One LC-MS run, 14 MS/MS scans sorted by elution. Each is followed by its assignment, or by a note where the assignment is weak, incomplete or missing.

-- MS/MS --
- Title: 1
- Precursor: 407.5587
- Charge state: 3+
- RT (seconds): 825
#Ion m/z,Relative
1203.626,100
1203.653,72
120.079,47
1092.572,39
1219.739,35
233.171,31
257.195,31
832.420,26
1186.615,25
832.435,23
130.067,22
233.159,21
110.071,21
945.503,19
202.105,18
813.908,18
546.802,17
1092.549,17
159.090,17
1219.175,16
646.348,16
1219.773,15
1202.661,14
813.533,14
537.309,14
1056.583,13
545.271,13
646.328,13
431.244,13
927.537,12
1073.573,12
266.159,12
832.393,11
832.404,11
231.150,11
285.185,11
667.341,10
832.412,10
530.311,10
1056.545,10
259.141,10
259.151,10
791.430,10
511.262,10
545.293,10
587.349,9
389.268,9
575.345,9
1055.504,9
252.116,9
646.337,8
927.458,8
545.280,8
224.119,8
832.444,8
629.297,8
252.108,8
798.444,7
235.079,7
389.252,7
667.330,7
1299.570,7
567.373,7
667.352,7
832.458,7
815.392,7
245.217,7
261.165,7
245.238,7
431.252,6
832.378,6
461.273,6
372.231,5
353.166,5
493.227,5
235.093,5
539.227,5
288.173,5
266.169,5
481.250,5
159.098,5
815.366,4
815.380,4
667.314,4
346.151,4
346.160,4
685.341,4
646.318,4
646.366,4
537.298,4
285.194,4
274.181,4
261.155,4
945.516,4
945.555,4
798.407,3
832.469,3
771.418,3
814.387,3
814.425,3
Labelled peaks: 120.079 = immonium F, 1092.572 = y_8, 110.071 = immonium H, 945.503 = y_7, 546.802 = y_8++, 159.090 = immonium W, 646.328 = y_5, 431.244 = y_3, 832.412 = y_6, 259.141 = b_2-NH3, 575.345 = b_4, 927.458 = b_7, 545.280 = y_4, 629.297 = y_5-NH3, 389.252 = b_3, 372.231 = b_3-NH3, 288.173 = b_4++, 481.250 = int(TNHK), 815.380 = y_6-NH3, 814.387 = y_6-H2O
Leading candidate: KFIWTNHKF (confidence 95%)
PTMs: none | Chemical formula: C61H85N15O12 | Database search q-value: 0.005

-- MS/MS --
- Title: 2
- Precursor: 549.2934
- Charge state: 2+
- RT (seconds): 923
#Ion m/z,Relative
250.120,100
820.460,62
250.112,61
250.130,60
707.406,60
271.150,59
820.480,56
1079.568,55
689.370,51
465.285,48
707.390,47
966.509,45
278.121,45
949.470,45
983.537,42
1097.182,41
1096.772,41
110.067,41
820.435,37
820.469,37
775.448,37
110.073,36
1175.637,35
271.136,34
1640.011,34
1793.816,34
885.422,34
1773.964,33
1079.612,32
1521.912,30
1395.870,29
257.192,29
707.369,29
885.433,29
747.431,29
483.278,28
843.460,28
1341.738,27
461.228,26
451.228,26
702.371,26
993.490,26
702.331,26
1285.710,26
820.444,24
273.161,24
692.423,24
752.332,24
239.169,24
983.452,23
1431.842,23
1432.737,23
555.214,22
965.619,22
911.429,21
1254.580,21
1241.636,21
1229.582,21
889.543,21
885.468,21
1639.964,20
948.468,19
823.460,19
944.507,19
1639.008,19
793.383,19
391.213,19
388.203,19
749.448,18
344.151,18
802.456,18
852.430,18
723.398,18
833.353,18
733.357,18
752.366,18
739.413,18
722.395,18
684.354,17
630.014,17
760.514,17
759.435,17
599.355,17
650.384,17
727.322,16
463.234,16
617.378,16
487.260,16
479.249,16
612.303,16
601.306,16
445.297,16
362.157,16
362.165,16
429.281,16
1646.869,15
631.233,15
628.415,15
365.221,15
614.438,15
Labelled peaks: 250.120 = a_2, 689.370 = y_6-H2O, 465.285 = y_4-H2O, 707.390 = y_6, 966.509 = b_8, 278.121 = b_2, 949.470 = b_8-NH3, 983.537 = y_8, 820.469 = y_7, 110.073 = immonium H, 483.278 = y_4, 752.332 = b_6, 948.468 = b_8-H2O, 391.213 = b_3, 344.151 = int(SHH-H2O), 802.456 = y_7-H2O, 362.157 = int(SHH)
Leading candidate: NYLSHHLTI (confidence 85%)
PTMs: none | Chemical formula: C50H76N14O14 | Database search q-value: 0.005

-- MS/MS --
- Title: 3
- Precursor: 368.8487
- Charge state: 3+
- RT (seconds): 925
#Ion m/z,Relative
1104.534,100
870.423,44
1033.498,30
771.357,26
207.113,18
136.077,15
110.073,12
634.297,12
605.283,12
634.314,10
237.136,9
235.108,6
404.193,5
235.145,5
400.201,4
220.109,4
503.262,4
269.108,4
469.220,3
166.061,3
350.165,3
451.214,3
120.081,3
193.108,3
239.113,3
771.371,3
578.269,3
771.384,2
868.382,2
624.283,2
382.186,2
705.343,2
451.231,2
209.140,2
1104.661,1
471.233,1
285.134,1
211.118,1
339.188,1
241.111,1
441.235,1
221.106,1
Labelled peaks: 1104.534 = precursor, 870.423 = y_7, 1033.498 = y_8, 771.357 = y_6, 207.113 = a_2, 136.077 = immonium Y, 110.073 = immonium H, 634.297 = y_5, 237.136 = int(VH), 235.108 = b_2, 404.193 = y_3, 400.201 = int(YVH), 503.262 = y_4, 269.108 = int(HM), 469.220 = int(HMVT), 120.081 = immonium F, 239.113 = int(TH), 209.140 = int(VH-CO), 471.233 = b_4, 285.134 = y_2-H2O, 211.118 = int(TH-CO), 241.111 = int(HM-CO), 221.106 = int(TH-H2O)
Leading candidate: AYVHMVTHF (confidence 90%)
PTMs: none | Chemical formula: C52H73N13O12S

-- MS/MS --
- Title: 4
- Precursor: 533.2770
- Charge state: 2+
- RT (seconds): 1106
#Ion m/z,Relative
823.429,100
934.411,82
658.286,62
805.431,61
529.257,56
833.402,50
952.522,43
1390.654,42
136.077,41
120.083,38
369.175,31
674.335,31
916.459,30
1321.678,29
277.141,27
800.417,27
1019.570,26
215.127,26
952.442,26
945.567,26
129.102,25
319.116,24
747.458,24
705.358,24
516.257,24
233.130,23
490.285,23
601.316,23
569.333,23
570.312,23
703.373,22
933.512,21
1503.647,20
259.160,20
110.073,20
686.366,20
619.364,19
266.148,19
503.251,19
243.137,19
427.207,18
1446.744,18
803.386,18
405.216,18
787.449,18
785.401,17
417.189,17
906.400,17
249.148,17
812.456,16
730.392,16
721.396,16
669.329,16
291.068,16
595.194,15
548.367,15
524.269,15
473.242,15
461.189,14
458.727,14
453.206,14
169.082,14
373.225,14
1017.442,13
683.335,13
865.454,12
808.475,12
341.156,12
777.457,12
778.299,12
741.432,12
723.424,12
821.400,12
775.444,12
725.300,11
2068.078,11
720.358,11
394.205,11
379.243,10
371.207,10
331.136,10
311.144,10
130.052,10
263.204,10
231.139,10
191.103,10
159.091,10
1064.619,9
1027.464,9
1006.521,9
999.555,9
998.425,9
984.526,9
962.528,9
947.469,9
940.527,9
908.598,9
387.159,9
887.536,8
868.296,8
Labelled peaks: no ion series assigned
Leading candidate: no reliable match

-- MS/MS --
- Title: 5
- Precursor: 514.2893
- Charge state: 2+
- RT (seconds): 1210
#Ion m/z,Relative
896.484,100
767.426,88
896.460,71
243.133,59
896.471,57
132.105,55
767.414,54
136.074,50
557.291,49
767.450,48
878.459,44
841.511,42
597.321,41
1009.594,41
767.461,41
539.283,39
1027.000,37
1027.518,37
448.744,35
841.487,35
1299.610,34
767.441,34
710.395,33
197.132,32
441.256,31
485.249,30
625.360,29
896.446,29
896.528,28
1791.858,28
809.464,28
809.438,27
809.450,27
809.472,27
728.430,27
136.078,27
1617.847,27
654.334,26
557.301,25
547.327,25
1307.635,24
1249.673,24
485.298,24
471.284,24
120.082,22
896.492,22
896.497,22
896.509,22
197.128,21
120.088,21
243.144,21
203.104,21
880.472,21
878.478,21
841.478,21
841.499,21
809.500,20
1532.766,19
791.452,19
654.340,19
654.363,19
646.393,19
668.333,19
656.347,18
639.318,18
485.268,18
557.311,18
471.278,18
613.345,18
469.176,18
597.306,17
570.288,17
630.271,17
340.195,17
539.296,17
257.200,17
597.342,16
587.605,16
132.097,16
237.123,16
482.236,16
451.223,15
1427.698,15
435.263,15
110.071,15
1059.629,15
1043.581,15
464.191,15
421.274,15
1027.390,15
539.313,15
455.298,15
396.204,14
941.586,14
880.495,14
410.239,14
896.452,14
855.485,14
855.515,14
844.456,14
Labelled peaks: 767.426 = b_7, 243.133 = y_2-H2O, 896.471 = b_8, 132.105 = y_1, 557.291 = b_5, 878.459 = b_8-H2O, 539.283 = b_5-H2O, 448.744 = b_8++, 710.395 = y_6-H2O, 728.430 = y_6, 471.284 = y_4, 841.499 = y_7, 654.340 = b_6, 410.239 = b_4-H2O
Leading candidate: GEIKEPLEI (confidence 95%)
PTMs: none | Chemical formula: C46H78N10O16 | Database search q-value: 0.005

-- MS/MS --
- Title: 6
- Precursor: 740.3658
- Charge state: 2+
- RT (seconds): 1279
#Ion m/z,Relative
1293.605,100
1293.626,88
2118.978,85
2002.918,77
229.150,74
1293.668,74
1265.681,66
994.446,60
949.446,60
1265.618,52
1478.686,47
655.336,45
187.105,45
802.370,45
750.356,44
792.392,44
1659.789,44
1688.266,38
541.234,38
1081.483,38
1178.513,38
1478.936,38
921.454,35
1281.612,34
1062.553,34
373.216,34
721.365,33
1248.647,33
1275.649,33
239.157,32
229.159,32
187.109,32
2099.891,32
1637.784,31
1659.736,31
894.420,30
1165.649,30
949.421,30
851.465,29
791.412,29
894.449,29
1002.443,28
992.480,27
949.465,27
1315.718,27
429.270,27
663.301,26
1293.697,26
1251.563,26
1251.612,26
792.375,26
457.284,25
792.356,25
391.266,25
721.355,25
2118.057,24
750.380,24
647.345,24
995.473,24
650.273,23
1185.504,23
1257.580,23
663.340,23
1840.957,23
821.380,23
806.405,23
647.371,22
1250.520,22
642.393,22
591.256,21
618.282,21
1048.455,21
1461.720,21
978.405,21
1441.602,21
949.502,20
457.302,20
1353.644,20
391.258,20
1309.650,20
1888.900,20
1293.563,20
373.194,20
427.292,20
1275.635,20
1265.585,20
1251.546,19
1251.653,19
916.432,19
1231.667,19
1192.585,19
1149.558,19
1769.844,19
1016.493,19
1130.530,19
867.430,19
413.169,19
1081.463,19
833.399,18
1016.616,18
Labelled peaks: 1293.626 = b_12, 1265.618 = a_12, 750.356 = b_6, 921.454 = a_8, 1062.553 = b_9, 187.109 = y_2, 949.465 = b_8, 647.345 = b_5, 821.380 = b_7, 1275.635 = b_12-H2O, 1149.558 = b_10, 833.399 = y_9
Leading candidate: RITFECAQISGSPA (confidence 80%)

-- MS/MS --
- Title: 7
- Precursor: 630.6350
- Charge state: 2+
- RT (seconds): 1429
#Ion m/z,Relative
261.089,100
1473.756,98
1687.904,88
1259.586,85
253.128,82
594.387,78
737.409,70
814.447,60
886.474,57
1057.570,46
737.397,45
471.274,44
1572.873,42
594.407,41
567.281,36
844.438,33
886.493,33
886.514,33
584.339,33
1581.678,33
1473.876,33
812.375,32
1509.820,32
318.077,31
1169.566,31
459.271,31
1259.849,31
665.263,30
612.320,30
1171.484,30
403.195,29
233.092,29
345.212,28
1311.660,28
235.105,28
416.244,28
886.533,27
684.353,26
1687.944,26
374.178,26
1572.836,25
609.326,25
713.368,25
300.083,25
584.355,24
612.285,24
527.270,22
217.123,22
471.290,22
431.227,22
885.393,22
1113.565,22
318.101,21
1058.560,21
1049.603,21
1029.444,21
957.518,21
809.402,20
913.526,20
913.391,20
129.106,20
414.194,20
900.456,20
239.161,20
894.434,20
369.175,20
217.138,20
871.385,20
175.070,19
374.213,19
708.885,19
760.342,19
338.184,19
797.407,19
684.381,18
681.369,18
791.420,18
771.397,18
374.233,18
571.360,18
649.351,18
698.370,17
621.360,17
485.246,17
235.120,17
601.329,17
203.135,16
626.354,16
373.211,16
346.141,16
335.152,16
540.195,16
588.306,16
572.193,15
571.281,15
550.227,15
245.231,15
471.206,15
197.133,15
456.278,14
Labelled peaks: no ion series assigned
Leading candidate: unidentified

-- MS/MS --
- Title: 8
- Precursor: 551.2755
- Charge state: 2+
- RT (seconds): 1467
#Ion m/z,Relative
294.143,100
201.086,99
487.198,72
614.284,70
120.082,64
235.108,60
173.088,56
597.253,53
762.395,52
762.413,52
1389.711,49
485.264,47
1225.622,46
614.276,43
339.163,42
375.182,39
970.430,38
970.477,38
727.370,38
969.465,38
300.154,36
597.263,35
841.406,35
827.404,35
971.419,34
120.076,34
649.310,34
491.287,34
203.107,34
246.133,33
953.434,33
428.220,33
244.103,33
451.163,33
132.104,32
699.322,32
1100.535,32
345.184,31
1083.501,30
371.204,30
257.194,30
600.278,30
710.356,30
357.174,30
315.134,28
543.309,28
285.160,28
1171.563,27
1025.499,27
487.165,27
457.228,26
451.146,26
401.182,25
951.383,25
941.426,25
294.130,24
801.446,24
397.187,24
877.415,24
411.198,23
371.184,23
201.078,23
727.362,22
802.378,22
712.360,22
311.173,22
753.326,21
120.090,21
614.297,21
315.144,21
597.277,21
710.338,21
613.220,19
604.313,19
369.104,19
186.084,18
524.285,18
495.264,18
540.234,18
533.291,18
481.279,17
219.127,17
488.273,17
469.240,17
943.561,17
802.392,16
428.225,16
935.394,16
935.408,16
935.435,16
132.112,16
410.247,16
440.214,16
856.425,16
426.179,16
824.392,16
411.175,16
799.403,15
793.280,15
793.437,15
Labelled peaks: 201.086 = b_2, 173.088 = a_2, 597.253 = b_6-NH3, 614.276 = b_6, 375.182 = y_3, 970.430 = b_9, 300.154 = b_3, 971.419 = b_9 isotope, 953.434 = b_9-NH3, 132.104 = y_1, 600.278 = y_5-NH3, 357.174 = y_3-H2O, 315.134 = int(ANE), 285.160 = int(VAN), 371.184 = b_4, 727.362 = b_7, 710.338 = b_7-NH3, 488.273 = y_4, 802.392 = y_7, 856.425 = b_8
Leading candidate: AEVANEIENL (confidence 90%)
PTMs: none | Chemical formula: C46H76N12O19 | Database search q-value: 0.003

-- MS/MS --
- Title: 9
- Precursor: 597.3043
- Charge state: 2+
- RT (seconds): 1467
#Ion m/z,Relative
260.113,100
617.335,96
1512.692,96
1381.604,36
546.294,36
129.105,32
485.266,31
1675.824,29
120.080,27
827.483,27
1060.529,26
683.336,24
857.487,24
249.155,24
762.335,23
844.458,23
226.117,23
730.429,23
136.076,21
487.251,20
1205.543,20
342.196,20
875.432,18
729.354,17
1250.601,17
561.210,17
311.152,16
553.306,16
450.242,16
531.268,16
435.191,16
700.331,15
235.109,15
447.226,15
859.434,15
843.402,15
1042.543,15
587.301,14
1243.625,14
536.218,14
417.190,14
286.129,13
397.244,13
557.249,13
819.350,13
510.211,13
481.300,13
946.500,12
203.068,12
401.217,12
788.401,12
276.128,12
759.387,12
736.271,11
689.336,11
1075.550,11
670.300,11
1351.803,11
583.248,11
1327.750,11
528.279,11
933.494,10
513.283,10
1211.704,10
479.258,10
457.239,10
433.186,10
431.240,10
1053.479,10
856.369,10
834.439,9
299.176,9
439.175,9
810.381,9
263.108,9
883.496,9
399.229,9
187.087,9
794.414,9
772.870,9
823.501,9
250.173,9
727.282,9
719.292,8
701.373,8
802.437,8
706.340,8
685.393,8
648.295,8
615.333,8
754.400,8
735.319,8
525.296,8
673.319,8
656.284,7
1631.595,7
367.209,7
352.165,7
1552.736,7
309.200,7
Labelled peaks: no ion series assigned
Leading candidate: no reliable match
Part of the spectrum fits: ASFEAQGALANIAVDKAN, 3+, precursor 597.31. Ions: 435.191 = b_4, 447.226 = y_4, 546.294 = y_5, 762.335 = b_8, 844.458 = y_8, 875.432 = b_9

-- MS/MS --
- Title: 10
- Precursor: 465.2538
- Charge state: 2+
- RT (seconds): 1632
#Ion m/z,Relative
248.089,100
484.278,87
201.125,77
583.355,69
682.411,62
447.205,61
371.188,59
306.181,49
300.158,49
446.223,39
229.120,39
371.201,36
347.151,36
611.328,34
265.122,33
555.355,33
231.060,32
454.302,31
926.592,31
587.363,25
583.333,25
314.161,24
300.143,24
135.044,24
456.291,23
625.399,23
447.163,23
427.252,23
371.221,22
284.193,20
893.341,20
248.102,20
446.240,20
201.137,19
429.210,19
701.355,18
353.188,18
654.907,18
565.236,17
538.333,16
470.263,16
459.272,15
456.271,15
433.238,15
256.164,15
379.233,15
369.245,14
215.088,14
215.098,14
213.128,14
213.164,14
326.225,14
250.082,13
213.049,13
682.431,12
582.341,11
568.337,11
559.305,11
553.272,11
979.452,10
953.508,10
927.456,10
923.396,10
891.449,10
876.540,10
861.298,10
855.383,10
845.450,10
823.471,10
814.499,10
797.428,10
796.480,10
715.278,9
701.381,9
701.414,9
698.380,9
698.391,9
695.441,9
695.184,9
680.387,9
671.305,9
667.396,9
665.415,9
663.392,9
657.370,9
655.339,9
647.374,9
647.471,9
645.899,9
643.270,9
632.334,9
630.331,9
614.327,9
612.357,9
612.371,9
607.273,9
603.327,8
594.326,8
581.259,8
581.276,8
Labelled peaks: 248.089 = y_2, 484.278 = b_5, 201.125 = a_2, 583.355 = b_6, 682.411 = b_7, 371.188 = b_4, 300.158 = b_3, 446.223 = y_4, 229.120 = b_2, 347.151 = y_3, 555.355 = a_6, 231.060 = y_2-NH3, 427.252 = int(LVVD), 284.193 = int(ALV), 429.210 = y_4-NH3, 353.188 = b_4-H2O, 256.164 = int(IAA), 369.245 = int(IAAL), 559.305 = y_5, 814.499 = y_8, 797.428 = b_8, 796.480 = y_8-H2O, 701.381 = y_7, 630.331 = y_6, 612.357 = y_6-H2O
Leading candidate: DIAALVVDN (confidence 98%)
PTMs: none | Chemical formula: C40H68N10O15 | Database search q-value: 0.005

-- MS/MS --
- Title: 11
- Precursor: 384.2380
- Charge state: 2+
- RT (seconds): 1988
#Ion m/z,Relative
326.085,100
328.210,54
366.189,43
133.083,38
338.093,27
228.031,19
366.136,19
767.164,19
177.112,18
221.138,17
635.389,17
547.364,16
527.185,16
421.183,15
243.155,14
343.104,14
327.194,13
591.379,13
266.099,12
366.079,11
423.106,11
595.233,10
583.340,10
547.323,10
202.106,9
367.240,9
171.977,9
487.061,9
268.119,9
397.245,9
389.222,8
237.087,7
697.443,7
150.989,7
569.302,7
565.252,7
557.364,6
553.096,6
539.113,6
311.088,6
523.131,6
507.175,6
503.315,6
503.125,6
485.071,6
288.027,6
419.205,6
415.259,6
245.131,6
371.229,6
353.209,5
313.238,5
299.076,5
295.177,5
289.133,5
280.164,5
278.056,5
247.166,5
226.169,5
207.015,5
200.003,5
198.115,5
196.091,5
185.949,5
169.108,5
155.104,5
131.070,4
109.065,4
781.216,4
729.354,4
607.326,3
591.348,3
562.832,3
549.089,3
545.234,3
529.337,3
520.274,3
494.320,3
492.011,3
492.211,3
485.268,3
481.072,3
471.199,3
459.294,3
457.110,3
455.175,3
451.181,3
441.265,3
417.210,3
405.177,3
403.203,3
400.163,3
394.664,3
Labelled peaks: no ion series assigned
Leading candidate: no reliable match

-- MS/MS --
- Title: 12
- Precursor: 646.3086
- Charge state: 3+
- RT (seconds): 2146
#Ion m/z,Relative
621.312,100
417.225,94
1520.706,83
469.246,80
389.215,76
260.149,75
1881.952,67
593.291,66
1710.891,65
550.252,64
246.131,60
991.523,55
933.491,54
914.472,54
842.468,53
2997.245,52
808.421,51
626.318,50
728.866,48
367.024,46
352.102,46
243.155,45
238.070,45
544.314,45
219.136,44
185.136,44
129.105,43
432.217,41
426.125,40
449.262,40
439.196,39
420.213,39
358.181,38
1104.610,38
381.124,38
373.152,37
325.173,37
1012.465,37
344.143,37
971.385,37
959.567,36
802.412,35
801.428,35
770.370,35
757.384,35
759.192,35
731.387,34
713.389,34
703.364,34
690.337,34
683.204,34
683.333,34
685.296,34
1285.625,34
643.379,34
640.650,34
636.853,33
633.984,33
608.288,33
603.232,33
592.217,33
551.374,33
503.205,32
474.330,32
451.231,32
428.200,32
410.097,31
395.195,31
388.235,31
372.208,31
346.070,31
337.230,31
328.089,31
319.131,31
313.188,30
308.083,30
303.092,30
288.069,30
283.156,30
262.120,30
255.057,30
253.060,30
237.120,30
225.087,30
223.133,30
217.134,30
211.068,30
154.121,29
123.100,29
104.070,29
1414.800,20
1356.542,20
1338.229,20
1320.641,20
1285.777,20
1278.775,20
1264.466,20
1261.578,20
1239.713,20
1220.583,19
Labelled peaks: no ion series assigned
Leading candidate: unidentified

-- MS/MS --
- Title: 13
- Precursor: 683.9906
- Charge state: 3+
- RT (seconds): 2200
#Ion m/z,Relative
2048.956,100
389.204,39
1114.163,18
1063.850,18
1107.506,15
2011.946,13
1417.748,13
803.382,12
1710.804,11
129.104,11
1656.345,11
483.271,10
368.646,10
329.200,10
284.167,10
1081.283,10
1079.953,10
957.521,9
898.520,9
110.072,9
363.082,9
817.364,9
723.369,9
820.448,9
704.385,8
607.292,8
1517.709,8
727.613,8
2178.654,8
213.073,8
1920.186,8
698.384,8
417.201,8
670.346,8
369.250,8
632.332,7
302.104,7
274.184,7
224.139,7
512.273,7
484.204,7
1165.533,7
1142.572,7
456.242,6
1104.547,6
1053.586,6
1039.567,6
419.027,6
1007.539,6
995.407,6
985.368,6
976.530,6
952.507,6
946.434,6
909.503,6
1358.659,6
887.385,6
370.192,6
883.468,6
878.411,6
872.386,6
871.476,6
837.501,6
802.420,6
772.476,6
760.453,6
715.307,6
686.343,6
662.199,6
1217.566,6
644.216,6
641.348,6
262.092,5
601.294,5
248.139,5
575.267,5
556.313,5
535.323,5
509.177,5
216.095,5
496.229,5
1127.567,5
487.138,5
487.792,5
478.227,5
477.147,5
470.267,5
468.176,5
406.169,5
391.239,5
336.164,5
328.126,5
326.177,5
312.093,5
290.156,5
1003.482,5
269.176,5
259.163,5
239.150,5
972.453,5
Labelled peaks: no ion series assigned
Leading candidate: no peptide assigned

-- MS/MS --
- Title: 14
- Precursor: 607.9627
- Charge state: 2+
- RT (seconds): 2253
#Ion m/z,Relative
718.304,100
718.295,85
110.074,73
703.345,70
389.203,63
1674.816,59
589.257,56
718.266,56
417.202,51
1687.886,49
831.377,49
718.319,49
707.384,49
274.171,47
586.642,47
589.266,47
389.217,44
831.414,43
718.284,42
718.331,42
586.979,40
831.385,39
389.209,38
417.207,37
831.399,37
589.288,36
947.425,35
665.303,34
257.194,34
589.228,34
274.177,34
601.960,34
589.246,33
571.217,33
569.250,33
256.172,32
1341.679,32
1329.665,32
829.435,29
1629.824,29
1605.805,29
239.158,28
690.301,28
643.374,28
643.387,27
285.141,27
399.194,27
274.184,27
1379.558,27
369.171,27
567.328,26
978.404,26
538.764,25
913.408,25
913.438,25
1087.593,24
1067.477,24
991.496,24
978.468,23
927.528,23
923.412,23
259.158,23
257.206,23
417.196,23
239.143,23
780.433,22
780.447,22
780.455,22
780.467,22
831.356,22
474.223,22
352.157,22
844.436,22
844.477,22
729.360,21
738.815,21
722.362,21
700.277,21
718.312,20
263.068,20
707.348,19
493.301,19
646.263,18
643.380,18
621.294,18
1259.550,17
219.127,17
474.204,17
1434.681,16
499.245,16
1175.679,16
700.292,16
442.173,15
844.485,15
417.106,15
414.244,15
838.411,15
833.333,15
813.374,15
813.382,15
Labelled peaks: no ion series assigned
Leading candidate: not identified

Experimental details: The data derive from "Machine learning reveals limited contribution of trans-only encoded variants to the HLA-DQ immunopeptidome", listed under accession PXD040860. Sample organism: Homo sapiens. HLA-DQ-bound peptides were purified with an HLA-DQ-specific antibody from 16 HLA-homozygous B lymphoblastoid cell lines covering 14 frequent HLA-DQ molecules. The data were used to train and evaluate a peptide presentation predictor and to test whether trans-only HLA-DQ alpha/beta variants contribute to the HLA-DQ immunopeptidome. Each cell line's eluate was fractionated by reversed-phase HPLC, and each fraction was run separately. Sample details: run type: fraction series; strain: IHW09075; material: HLA-homozygous B lymphoblastoid cells; medium: RPMI with 15% fetal bovine serum and sodium pyruvate; extract: HLA-DQ-bound peptides (SPVL3 antibody affinity eluate); fraction: RP-HPLC fraction 21. Prep note: protease digestion skipped. MS/MS acquired on TripleTOF 5600.